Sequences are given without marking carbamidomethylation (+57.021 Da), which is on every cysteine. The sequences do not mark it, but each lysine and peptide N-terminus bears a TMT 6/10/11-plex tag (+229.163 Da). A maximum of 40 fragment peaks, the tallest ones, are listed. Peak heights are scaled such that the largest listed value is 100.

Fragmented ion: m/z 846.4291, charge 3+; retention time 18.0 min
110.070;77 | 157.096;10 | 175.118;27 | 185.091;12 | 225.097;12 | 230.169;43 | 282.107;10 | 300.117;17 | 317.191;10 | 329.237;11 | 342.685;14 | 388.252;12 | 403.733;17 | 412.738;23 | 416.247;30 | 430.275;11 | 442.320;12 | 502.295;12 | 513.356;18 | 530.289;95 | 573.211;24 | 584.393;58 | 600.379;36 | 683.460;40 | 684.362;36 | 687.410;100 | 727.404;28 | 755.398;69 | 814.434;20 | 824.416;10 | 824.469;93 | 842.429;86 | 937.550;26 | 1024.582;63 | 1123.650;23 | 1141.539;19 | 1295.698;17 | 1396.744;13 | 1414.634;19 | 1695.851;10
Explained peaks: 175.118 [y(1)], 317.191 [y(3)], 430.275 [y(4)], 600.379 [y(6)], 687.410 [y(7)], 824.469 [y(8)], 412.738 [y(8)++], 937.550 [y(9)], 1024.582 [y(10)], 1123.650 [y(11)], 1295.698 [y(13)], 1396.744 [y(14)], 1695.851 [y(17)], 416.247 [b(1)], 530.289 [b(2)], 684.362 [b(4)], 755.398 [b(5)], 842.429 [b(6)], 1141.539 [b(9)], 1414.634 [b(12)], 403.733 [y(8)-H2O++], 824.416 [b(6)-H2O], 388.252 [a(1)], 502.295 [a(2)], 727.404 [a(5)], 814.434 [a(6)], 157.096 [int. SP-CO], 185.091 [int. SP], 225.097 [int. HS], 282.107 [int. PSD-H2O], 300.117 [int. PSD], 573.211 [int. PSDTGD], 110.070 [immonium H], 230.169 [intact tag]
Top candidate: WNPGASPSDTGDVSIHSGIIAAR 99%
Mods: only the fixed ones
Theoretical neutral mass: 2536.2873 Da
Precursor error: -8.6 ppm
Intensity explained: 88%
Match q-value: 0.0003
Order not shown by the fragments: P3-G4, P7-D9, G11-D12, G18-I19

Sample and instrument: They suggest casein labelled with tandem mass tags (TMT) and measured in four runs, possibly as a method or standard test. The digestion used trypsin. MS2 fragmentation method: HCD.